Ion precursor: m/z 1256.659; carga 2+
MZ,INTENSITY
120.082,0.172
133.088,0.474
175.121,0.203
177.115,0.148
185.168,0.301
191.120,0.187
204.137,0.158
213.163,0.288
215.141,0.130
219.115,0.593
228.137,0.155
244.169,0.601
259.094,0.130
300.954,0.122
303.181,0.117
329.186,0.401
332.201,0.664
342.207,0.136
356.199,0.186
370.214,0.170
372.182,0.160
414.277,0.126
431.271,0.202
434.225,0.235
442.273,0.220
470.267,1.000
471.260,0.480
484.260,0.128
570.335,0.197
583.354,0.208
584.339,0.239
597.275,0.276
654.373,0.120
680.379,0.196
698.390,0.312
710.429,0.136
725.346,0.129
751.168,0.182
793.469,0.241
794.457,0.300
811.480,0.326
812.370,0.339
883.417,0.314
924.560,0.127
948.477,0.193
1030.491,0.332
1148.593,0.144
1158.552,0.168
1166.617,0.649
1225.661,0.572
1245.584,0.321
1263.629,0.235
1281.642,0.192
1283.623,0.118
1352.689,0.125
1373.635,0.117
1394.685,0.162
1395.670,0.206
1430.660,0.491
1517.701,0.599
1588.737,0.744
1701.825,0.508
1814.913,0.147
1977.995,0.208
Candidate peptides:
  TINLQQIIASGQSQFASQYMQR (0.90)
Formula: C108H174N32O35S
Explained intensity: 50%
Measured neutral mass: 2511.303 Da
Annotation: y14 (1588.737), y13 (1517.701), internal FA (219.115), y15 (1701.825), y12 (1430.660), b3 (329.186), y6 (812.370), y8 (1030.491), b7 (811.480), y10 (1245.584), y7 (883.417), b6 (698.390), b7-NH3 (794.457), b7-H2O (793.469), y3 (434.225), b4 (442.273), y1 (175.121), b5 (570.335), b6-H2O (680.379), internal FA-CO (191.120), internal NLQ (356.199), F immonium (120.082), internal LQQ (370.214), y9 (1158.552), internal IN (228.137), y16 (1814.913), b2 (215.141), y5 (725.346), internal NLQQ (484.260), b8 (924.560), a4 (414.277), y2 (303.181), y11 (1373.635)

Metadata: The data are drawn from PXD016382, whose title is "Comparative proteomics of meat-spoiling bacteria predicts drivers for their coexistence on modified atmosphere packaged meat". Sample conditions: material: bacterial cells; medium: meat simulation medium; time: exponential growth phase. The protease here was trypsin. These are HCD spectra acquired on Q Exactive HF-X.